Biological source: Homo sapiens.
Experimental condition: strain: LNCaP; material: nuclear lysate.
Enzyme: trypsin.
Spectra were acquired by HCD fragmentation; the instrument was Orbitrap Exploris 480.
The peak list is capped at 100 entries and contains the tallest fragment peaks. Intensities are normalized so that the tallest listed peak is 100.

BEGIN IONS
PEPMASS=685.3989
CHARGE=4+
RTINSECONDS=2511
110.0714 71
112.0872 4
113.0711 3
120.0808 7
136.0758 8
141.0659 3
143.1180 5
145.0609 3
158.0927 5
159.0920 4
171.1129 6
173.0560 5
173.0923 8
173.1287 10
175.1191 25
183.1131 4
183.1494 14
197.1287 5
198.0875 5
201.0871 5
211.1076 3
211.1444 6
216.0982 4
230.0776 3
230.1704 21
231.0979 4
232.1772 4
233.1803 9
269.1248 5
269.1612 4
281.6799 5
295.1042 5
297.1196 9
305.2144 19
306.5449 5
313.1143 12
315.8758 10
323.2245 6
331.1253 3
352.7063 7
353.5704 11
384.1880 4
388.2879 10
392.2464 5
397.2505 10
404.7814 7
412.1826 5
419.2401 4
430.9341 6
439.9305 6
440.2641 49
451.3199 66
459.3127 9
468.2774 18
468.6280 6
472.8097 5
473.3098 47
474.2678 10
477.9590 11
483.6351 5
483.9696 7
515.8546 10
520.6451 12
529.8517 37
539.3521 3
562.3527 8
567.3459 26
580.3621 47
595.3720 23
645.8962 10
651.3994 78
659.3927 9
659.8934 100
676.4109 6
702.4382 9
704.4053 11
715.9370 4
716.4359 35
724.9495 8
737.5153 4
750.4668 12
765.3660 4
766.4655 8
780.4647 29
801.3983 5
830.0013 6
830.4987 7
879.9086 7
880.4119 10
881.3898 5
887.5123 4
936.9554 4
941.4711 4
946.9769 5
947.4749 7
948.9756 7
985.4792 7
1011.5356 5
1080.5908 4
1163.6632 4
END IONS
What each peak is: 451.32 = y1 +K[TMTpro], 580.36 = y2 +E, 651.40 = y3 +A, 750.47 = y4 +V, 1080.59 = y8, 737.52 = b1 +[TMTpro]-K[TMTpro], 404.78 = b2^2 +A, 473.31 = b3^2 +H, 315.88 = b3^3, 529.85 = b4^2 +L, 353.57 = b4^3, 595.37 = b5^2 +M, 397.25 = b5^3, 659.89 = b6^2 +E, 440.26 = b6^3, 716.44 = b7^2 +I, 477.96 = b7^3, 780.46 = b8^2 +Q, 520.65 = b8^3, 830.00 = b9^2 +V, 887.51 = b10^2 +N[Deamidated], 562.35 = y2-H2O, 281.68 = y2-H2O^2, 143.12 = int. VA-CO, 145.06 = int. N[Deamidated]G-CO, 171.11 = int. VA, 173.06 = int. N[Deamidated]G, 173.09 = int. AE-CO, 198.09 = int. GGT-H2O, 201.09 = int. AE, 216.10 = int. GGT, 230.08 = int. N[Deamidated]GG, 331.13 = int. N[Deamidated]GGT, 110.07 = H immonium, 305.21 = cleaved tag, 830.50 = b9^2 isotope
Interpretation: [TMTpro]-K[TMTpro]AHLMEIQVN[Deamidated]GGTVAEK[TMTpro] 0.95
Theoretical neutral mass: 2737.5618 Da
Share of listed intensity explained: 62%
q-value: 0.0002
Protein: Large ribosomal subunit protein uL3 (RPL3, P39023)
Location: 177-193
Organism: Homo sapiens